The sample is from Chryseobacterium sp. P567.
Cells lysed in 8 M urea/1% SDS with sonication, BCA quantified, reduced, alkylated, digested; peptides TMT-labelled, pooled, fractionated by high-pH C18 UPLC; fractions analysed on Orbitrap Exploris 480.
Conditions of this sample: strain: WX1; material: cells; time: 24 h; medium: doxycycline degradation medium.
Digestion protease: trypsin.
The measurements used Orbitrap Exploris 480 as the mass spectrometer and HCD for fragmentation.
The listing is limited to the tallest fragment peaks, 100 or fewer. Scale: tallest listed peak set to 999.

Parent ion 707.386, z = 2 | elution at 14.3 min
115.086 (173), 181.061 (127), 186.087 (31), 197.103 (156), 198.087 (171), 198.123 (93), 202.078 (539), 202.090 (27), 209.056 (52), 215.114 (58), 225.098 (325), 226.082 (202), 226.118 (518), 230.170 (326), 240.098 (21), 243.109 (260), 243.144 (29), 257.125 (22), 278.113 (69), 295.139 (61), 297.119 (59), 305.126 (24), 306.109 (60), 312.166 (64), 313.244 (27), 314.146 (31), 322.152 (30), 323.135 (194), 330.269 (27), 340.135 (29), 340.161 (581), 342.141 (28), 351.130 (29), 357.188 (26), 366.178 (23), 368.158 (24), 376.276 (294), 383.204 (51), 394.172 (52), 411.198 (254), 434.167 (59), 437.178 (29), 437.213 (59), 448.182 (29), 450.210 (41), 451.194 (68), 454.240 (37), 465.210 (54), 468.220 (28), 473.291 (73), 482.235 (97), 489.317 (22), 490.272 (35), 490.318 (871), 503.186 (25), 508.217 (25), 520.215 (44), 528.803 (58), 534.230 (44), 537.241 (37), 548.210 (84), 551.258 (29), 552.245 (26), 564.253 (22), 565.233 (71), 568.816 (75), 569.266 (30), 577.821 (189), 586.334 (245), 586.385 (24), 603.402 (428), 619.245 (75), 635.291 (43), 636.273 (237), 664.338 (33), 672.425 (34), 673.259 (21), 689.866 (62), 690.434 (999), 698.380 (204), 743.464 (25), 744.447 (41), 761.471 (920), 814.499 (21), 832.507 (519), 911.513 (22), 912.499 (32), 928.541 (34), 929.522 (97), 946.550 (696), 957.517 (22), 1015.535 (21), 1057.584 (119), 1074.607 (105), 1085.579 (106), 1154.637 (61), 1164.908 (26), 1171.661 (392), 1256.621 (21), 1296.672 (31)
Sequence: QNPQNAASINK(+229.16) (0.99)
Elemental formula: C56[13C]4H101N18[15N]O20
Explained intensity: 76%
Bonds covered: 9 of 10
Order not fixed by the main ion series: Q1-N2
Ions assigned:
mz,ion
186.087,internal NA
198.123,internal PQ-CO
215.114,a2
225.098,b2-H2O
226.082,b2-NH3
226.118,internal PQ
230.170,whole tag
243.109,b2
257.125,internal NAA
312.166,a3
314.146,internal QNA
322.152,b3-H2O
323.135,b3-NH3
340.161,b3
376.276,y1
411.198,internal PQNA
450.210,b4-H2O
451.194,b4-NH3
468.220,b4
473.291,y2-NH3
482.235,internal PQNAA
490.318,y2
528.803,y8-H2O^2
564.253,b5-H2O
565.233,b5-NH3
569.266,internal PQNAAS
577.821,y9-NH3^2
586.334,y9^2
603.402,y3
635.291,b6-H2O
636.273,b6-NH3
672.425,y4-H2O
690.434,y4
698.380,p-H2O^2
743.464,y5-H2O
744.447,y5-NH3
761.471,y5
814.499,y6-H2O
832.507,y6
928.541,y7-H2O
929.522,y7-NH3
946.550,y7
1057.584,y8-NH3
1074.607,y8
1154.637,y9-NH3
1171.661,y9